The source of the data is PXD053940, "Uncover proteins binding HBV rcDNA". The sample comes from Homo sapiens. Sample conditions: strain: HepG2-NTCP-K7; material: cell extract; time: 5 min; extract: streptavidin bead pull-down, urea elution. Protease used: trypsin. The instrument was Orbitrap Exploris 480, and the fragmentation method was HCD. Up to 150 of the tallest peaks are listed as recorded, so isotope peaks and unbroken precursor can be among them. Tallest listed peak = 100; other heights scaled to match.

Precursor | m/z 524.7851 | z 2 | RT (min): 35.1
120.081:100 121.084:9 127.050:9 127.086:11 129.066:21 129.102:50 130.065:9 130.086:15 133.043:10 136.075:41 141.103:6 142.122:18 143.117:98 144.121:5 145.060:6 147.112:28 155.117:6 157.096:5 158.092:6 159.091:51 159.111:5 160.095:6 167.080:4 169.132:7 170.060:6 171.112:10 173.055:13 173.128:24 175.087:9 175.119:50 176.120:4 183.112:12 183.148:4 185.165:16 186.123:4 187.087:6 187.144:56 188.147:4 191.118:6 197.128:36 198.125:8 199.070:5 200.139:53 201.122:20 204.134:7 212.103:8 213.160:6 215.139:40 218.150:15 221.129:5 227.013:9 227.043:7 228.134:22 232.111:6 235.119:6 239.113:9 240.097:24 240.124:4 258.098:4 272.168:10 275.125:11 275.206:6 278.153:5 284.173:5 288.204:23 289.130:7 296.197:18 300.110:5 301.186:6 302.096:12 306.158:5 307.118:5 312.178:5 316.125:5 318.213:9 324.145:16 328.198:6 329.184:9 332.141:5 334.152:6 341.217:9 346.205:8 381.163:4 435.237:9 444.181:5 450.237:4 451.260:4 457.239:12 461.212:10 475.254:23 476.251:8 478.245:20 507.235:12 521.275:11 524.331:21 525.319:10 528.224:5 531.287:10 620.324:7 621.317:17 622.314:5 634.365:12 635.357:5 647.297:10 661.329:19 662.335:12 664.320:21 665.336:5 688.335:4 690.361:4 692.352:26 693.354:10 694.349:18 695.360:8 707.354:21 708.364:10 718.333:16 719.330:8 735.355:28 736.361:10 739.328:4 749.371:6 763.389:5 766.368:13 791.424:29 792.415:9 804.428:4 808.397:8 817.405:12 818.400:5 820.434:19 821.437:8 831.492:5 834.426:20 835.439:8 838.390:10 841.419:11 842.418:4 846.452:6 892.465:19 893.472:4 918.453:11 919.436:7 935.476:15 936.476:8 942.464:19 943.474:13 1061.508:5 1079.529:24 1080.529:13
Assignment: ITVAWC(cam)K(carb)K, 0.90
Formula: C47H77N13O12S
Calculated monoisotopic mass: 1047.5535 Da
Mass error: +2.0 ppm
Matched intensity: 26%
Protein: DNA topoisomerase 1 (TOP1, P11387)
Protein positions: 728-735
Order not shown by the fragments: none
What each peak is:
ion	m/z
y1-H2O	129.102
y1-NH3	130.086
imm C(cam)	133.043
y1	147.112
imm W	159.091
imm W M+1	160.095
a2	187.144
a2 M+1	188.147
b2-H2O	197.128
b2	215.139
b3-H2O	296.197
y2-NH3	301.186
y2	318.213
y3-NH3	461.212
y3	478.245
y4-NH3	647.297
y4	664.320
y5-NH3	718.333
y5-NH3 M+1	719.330
y5	735.355
y5 M+1	736.361
y6-NH3	817.405
y6	834.426
y7-NH3	918.453
y7	935.476
y7 M+1	936.476